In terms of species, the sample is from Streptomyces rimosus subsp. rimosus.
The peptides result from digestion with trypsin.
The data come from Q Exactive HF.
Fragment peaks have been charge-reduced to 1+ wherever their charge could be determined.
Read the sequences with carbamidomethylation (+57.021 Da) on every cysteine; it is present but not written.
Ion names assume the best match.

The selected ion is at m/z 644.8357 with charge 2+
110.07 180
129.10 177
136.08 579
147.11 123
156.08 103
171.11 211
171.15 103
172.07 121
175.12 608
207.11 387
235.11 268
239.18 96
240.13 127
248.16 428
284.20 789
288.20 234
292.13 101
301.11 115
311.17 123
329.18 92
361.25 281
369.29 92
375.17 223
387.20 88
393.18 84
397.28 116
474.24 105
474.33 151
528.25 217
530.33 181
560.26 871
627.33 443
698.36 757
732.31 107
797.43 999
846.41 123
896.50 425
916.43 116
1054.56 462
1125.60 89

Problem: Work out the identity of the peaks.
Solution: y1 (175.12) | y4 (528.25) | y5 (627.33) | y6 (698.36) | y7 (797.43) | y8 (896.50) | y10 (1054.56) | y11 (1125.60) | b2 (235.11) | b3 (292.13) | b4 (393.18) | b4-18 (375.17) | b5-18 (474.24) | a2 (207.11) | int(VA) (171.11) | int(AGTV) (329.18) | imm. H (110.07) | imm. Y (136.08)

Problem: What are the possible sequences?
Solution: YAGTVVAVTHDR
Assignment confidence: 99%
Close rivals: none

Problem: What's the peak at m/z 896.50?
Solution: m/z 896.50 is due to y8, that is, the last 8 residues (VVAVTHDR), charge 1+.

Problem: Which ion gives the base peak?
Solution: The annotation at m/z 797.43 is y7, which stands for the last 7 residues (VAVTHDR), charge 1+.